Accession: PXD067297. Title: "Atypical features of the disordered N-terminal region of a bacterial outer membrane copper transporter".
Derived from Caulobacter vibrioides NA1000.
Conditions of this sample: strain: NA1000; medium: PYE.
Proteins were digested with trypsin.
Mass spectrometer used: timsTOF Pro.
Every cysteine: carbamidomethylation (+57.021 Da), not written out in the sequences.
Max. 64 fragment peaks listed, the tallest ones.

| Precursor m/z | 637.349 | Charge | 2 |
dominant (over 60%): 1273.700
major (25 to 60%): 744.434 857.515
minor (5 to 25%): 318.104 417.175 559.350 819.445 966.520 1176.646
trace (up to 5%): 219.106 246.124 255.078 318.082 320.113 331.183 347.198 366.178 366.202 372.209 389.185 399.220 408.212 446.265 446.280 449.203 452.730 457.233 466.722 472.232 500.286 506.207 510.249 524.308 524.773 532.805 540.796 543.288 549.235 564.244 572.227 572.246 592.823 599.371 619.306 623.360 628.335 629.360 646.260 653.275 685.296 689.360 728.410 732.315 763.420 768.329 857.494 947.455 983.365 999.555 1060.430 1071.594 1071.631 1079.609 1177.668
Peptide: AMDVIGQLVATR
Estimated confidence: 0.99
PTMs: none
Neutral mass: 1272.683 Da
Fragment ions: 318.104 = b3+, 347.198 = y3+, 417.175 = b4+, 446.265 = y4+, 559.350 = y5+, 592.823 = y11-H2O++, 628.335 = parent-H2O++, 744.434 = y7+, 857.515 = y8+, 1071.631 = y10+